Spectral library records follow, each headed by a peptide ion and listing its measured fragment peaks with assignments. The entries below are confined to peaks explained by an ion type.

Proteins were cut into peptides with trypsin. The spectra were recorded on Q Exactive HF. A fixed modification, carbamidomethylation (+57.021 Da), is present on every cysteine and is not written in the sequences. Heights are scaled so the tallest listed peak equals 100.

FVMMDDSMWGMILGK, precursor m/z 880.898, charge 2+
129.102 18 y1-H2O
130.086 10 y1-NH3
147.113 18 y1
159.091 13 immonium W
171.113 6 int LG
186.124 6 y2-H2O
204.134 35 y2
219.149 100 a2
235.093 9 int MM-CO
247.143 87 b2
263.087 6 int MM
302.151 11 int GMI
317.217 29 y3
375.148 11 int MWG
378.116 9 int MMD
378.185 10 b3
430.301 18 y4
449.135 6 int MDDS
488.234 6 int WGMI
561.342 7 y5
618.365 26 y6
804.446 18 y7
935.484 6 y8
1022.509 6 y9
1137.534 7 y10
1252.566 15 y11
1383.602 9 y12
1514.652 8 y13
Confidence: almost certain

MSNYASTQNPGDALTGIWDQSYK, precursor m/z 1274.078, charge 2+
202.081 12 int SN
250.117 14 int NY-CO
270.107 7 int PGD
278.113 13 int NY
310.176 12 y2
315.111 12 b3-H2O
333.122 26 b3
349.149 8 int NYA
365.143 19 int SNY
397.208 19 y3
436.180 13 int SNYA
468.188 20 a4
496.184 16 b4
508.239 20 y4-NH3
525.264 29 y4
567.218 17 b5
640.293 33 y5
826.371 97 y6
939.446 14 y7
996.477 46 y8
1026.483 16 y19²⁺
1097.531 40 y9
1210.618 23 y10
1281.664 28 y11
1453.685 14 y13
1533.719 13 y14-NH3
1550.743 100 y14
1664.768 20 y15
Confidence: almost certain